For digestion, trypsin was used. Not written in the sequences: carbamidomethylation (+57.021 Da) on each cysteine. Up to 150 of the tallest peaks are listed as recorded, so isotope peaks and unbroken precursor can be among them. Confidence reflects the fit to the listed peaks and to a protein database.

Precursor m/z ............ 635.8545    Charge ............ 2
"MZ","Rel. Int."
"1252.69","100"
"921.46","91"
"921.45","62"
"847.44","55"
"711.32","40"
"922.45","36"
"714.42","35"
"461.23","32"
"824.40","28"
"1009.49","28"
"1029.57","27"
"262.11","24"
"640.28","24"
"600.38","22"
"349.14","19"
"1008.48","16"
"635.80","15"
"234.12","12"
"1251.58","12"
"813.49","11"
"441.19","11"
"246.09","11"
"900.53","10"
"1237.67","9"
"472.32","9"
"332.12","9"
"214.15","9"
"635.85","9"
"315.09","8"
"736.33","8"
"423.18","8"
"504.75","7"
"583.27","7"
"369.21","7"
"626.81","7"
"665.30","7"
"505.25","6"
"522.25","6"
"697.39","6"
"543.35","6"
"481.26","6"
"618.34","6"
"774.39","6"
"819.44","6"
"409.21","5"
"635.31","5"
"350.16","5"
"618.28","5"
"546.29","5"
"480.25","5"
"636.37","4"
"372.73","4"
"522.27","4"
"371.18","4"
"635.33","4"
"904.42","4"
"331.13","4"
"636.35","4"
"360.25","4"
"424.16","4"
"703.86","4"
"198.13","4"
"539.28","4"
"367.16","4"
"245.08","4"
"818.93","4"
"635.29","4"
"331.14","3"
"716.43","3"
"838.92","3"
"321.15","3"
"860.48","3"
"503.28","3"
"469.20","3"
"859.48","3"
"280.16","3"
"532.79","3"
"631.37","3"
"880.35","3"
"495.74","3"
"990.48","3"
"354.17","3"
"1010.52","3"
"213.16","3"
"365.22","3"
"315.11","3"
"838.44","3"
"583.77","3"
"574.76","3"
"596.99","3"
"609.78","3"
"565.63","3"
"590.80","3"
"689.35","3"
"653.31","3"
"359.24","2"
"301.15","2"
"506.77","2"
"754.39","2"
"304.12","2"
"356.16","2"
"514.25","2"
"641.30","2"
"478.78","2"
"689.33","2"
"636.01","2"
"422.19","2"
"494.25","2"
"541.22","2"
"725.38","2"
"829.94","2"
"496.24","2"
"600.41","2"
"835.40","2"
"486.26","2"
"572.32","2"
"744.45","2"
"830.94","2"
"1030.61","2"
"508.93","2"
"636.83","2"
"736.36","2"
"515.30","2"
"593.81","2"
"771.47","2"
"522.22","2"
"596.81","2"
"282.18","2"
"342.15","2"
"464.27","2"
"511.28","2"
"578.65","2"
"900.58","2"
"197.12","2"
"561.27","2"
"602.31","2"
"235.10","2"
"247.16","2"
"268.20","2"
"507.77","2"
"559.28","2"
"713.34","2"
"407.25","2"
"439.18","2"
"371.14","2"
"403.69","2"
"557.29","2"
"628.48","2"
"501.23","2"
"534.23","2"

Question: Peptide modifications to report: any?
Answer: No, none to report.

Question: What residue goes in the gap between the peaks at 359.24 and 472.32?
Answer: Gap: 113.08 | Match: leucine or isoleucine (L/I) | Residue mass: 113.08

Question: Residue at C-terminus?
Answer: That is arginine (R).

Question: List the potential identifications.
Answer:
1. QIESVNGALALR | high

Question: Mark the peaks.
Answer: 214.15 -> a2 | 354.17 -> b3-NH3 | 359.24 -> y3 | 371.18 -> b3 | 407.25 -> y8 2+ | 441.19 -> b4-NH3 | 472.32 -> y4 | 506.77 -> y10-NH3 2+ | 539.28 -> b5-H2O | 543.35 -> y5 | 557.29 -> b5 | 600.38 -> y6 | 635.85 -> precursor 2+ | 653.31 -> b6-H2O | 697.39 -> y7-NH3 | 711.32 -> b7-NH3 | 714.42 -> y7 | 813.49 -> y8 | 900.53 -> y9 | 1029.57 -> y10
Probably mixed in: NFSPLACAYAR, charge 2, m/z 635.30; its peaks: 349.14 -> b3 | 409.21 -> y3 | 480.25 -> y4 | 559.28 -> b5 | 640.28 -> y5 | 824.40 -> y7 | 921.45 -> y8 | 1008.48 -> y9